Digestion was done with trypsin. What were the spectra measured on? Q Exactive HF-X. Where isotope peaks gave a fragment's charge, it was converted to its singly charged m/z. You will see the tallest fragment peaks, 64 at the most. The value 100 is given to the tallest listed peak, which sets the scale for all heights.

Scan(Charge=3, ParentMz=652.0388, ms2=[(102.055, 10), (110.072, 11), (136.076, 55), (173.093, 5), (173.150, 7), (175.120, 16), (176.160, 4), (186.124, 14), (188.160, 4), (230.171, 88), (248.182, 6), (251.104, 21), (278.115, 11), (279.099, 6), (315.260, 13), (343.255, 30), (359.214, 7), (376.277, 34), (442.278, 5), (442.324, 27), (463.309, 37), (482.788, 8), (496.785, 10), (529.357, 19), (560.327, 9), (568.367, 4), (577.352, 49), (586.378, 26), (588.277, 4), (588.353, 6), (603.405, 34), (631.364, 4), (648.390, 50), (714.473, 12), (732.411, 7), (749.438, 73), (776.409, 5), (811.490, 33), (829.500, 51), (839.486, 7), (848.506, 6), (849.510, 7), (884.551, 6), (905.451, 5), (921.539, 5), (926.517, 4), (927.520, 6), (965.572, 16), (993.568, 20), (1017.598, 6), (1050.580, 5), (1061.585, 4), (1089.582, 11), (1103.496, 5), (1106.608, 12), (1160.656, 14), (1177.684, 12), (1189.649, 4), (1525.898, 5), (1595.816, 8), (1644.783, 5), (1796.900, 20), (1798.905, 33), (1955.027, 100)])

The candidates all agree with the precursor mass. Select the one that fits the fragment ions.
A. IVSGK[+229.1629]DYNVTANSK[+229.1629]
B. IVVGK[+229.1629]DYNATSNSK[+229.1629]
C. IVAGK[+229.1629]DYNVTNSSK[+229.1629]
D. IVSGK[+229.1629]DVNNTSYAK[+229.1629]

Best fit: A
Tally of matched b and y ions: 10 for A, 3 for B, 2 for C and 3 for D.

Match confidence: 99%
Labelled peaks: 136.076 -> imm(Y), 230.171 -> tag ion, 376.277 -> y1, 463.309 -> y2, 496.785 -> b7^2, 560.327 -> y3-NH3, 577.352 -> y3, 631.364 -> y4-NH3, 648.390 -> y4, 714.473 -> b5, 732.411 -> y5-NH3, 749.438 -> y5, 811.490 -> b6-H2O, 829.500 -> b6, 848.506 -> y6, 849.510 -> y6 M+1, 1089.582 -> b8-NH3, 1106.608 -> b8